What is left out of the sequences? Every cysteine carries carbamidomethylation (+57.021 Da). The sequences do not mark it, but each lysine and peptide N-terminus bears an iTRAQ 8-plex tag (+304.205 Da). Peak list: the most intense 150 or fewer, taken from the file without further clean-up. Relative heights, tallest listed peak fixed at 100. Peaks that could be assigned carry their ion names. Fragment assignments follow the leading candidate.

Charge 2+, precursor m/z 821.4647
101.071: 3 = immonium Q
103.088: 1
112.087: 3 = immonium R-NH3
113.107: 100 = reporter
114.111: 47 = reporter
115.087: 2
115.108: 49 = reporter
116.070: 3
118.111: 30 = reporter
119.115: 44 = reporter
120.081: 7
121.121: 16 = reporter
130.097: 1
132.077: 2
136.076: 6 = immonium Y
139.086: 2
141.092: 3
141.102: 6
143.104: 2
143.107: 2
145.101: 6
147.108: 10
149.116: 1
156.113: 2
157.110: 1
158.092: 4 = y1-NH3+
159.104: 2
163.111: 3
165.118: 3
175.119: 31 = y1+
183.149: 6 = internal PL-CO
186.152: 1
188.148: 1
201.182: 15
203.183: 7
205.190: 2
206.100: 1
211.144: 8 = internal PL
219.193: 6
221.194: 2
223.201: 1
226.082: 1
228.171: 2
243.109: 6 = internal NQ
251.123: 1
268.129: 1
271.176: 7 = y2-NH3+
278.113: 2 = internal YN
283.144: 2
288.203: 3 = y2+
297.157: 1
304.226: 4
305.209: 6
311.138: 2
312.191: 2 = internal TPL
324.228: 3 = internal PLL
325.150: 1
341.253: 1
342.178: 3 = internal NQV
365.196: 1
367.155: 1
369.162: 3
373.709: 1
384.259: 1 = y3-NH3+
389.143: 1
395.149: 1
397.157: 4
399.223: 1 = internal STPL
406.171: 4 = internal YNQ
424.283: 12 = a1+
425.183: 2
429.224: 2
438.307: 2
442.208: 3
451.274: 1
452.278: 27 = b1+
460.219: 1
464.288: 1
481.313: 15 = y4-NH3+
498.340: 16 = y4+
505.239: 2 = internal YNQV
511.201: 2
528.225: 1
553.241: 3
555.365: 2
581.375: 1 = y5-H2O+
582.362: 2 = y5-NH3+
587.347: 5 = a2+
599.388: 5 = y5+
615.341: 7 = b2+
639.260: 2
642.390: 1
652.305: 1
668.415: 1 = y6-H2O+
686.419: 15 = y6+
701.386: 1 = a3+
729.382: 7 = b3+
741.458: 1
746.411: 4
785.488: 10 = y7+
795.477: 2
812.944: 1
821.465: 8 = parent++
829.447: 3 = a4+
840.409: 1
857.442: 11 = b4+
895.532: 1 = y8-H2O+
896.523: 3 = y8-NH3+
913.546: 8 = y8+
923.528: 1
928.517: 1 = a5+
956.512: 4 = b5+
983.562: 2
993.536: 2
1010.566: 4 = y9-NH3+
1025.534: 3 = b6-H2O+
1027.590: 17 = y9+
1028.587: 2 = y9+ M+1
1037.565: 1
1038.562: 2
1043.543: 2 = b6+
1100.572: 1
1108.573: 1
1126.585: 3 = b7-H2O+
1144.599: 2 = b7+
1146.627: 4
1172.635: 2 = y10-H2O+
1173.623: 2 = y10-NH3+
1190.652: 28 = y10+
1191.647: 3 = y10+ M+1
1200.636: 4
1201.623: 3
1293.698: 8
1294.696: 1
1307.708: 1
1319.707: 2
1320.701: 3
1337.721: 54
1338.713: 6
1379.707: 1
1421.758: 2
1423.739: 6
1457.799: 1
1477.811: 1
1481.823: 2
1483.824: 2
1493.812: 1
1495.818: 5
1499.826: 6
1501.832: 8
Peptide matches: {"FYNQVSTPLLR": 0.99}
Chemical formula: C69[13C]7H120N19[15N]O20
Error: -2.7 ppm
Intensity explained: 68%
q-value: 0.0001
Precursor neutral mass: 1640.915 Da

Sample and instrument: The sample was prepared from Capra hircus. Conditions of this sample: strain: Anhui white goat; material: ovary; itraq mix: prepubertal and pubertal ovaries. Proteins were proteolysed with trypsin. Instrument used: Q Exactive HF.